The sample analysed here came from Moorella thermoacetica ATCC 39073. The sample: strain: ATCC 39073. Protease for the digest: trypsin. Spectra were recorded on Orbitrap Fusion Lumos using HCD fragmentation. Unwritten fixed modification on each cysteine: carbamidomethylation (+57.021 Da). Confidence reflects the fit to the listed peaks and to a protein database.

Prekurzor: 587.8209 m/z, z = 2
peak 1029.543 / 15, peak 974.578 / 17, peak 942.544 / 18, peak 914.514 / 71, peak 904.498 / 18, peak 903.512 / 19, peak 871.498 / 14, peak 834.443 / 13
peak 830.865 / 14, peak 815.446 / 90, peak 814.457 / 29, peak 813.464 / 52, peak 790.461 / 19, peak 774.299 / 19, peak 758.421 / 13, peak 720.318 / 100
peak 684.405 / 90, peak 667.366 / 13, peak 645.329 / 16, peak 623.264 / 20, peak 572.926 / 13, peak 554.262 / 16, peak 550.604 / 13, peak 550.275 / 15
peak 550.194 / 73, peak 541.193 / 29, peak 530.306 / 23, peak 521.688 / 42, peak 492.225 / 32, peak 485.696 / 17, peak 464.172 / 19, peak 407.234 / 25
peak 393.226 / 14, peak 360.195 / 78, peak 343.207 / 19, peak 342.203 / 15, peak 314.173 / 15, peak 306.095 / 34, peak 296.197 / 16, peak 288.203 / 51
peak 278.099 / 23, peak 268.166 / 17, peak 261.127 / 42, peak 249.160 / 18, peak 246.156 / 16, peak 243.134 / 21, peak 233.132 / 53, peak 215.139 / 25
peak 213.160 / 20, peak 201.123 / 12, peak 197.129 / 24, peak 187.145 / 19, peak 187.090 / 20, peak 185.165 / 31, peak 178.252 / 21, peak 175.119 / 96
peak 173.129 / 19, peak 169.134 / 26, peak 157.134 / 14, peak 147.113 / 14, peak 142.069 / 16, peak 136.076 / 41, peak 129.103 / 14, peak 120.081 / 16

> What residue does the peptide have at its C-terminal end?
Arginine, written R.

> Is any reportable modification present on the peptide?
Yes, the peptide has oxidation on M1.

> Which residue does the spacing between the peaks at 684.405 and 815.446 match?
A gap of 131.041 fits methionine (M), residue mass 131.040.

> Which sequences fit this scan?
M[Oxidation]LVMPAIDLR
Match probability: 0.99

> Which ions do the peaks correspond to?
175.119 [y1] | 288.203 [y2] | 684.405 [y6] | 815.446 [y7] | 914.514 [y8] | 261.127 [b2] | 360.195 [b3] | 197.129 [b2-64] | 296.197 [b3-64] | 233.132 [a2] | 342.203 [IDL internal]
Probable second peptide in the scan: LYNEYHALIDGLANR (3+), giving 530.306 [y5] | 645.329 [y6] | 758.421 [y7] | 871.498 [y8] | 942.544 [y9]